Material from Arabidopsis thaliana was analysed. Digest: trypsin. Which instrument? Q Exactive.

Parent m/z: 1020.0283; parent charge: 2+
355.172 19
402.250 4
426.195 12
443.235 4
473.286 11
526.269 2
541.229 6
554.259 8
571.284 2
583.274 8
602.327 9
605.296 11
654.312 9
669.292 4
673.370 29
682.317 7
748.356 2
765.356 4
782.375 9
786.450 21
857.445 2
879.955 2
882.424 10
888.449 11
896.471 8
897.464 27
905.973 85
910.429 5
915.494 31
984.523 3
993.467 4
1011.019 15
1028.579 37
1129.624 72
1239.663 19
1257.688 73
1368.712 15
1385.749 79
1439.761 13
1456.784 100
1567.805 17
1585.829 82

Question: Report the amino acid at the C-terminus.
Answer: The residue is arginine (R).

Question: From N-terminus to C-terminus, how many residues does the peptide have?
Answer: 18 amino acid residues.

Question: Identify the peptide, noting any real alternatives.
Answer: IDPQEAQQTLEIAEANLR
P(correct): 0.99

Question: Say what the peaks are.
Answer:
- y3, 402.250
- y4, 473.286
- int PQEAQ, 554.259
- b5, 583.274
- y5, 602.327
- b6, 654.312
- y6, 673.370
- int PQEAQQ, 682.317
- b7, 782.375
- y7, 786.450
- y15^2, 857.445
- y16-NH3^2, 897.464
- y16^2, 905.973
- b8, 910.429
- y8, 915.494
- b9-H2O, 993.467
- precursor-H2O^2, 1011.019
- y9, 1028.579
- y10, 1129.624
- y11-H2O, 1239.663
- y11, 1257.688
- y12-NH3, 1368.712
- y12, 1385.749
- y13-NH3, 1439.761
- y13, 1456.784
- y14-H2O, 1567.805
- y14, 1585.829

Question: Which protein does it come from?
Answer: ATP synthase epsilon chain, chloroplastic (atpE, P09468), residues 87 to 104.

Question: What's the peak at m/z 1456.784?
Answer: Ion: y13. m/z: 1456.784. Corresponds to the last 13 residues (AQQTLEIAEANLR), charge 1+.